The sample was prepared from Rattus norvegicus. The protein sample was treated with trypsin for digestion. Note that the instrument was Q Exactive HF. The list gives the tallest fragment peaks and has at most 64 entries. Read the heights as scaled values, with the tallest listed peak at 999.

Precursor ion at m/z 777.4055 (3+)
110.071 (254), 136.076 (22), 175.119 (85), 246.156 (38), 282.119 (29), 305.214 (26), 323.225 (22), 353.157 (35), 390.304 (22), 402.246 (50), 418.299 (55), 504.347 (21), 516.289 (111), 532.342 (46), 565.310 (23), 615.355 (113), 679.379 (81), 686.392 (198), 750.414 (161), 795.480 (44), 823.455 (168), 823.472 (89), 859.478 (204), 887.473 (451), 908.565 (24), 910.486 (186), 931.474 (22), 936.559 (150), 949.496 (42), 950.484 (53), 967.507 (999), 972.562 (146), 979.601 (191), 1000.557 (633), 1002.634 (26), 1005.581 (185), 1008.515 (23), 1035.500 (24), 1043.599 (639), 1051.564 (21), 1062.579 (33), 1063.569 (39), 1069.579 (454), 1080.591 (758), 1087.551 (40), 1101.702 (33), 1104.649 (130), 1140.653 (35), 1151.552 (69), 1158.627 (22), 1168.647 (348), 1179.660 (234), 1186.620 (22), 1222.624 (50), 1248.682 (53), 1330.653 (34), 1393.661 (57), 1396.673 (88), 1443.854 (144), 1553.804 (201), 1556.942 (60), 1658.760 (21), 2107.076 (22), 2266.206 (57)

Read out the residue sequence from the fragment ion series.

The precursor, m/z 777.4055 with charge state 3+, has neutral mass 2329.195 Da.

y series, C-terminal end first, starting from the mass of water plus a proton (19.018):
y1 175.119: +156.101 = R
y2 246.156: +71.037 = A
y ion 402.246: +156.090 = a gap, perhaps R, or G + V
y ion 516.289: +114.043 = N
y ion 615.355: +99.066 = V
y ion 686.392: +71.037 = A
y ion 823.455: +137.063 = H
y ion 910.486: +87.031 = S
y ion 967.507: +57.021 = G
y ion 1080.591: +113.084 = L/I
y ion 1179.660: +99.069 = V
y ion 1330.653: +150.993 = C(+47.98)
Remainder from the last y ion to MH+: 999.55 = a gap of unknown composition

b series | from N-terminus | start H+ (1.007):
b1 418.299: +417.292 = L/I with the terminal +304.21
b2 532.342: +114.043 = N
b3 679.379: +147.037 = M(+15.99)
b4 750.414: +71.035 = A
b5 887.473: +137.059 = H
b6 1000.557: +113.084 = L/I
b7 1151.552: +150.995 = C(+47.98)

Sequence with mass gaps: (tmtpro)-LNM(ox)AHLC(triox)VLGSHAVN<156.090>AR. I and L are not distinguished.

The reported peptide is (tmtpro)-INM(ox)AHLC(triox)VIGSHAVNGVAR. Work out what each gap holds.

The gap of 156.090 is GV, calculated 156.090.
Its calculated mass is 2329.196 Da, and the precursor gives 2329.195.

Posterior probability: 90%
Fragment assignments:
- y10, 967.507
- y11, 1080.591
- b6, 1000.557
- b5, 887.473
- Imm-H, 110.071
- y12, 1179.660
- a5, 859.478
- y7, 686.392
- y9, 910.486
- y8, 823.455
- b4, 750.414
- b6-CH4SO, 936.559
- a6, 972.562
- y6, 615.355
- y5, 516.289
- b5-CH4SO, 823.472
- y1, 175.119
- b3, 679.379
- b7, 1151.552
- b1, 418.299
- y10-NH3, 950.484
- y4, 402.246
- b2, 532.342
- y10-H2O, 949.496
- b7-CH4SO, 1087.551
- y11-NH3, 1063.569
- y2, 246.156
- internal GSHA, 353.157
- y13, 1330.653
- y11-H2O, 1062.579
- internal GSH, 282.119
- cleaved tag, 305.214
- b8-CH4SO, 1186.620
- a1, 390.304
- a2, 504.347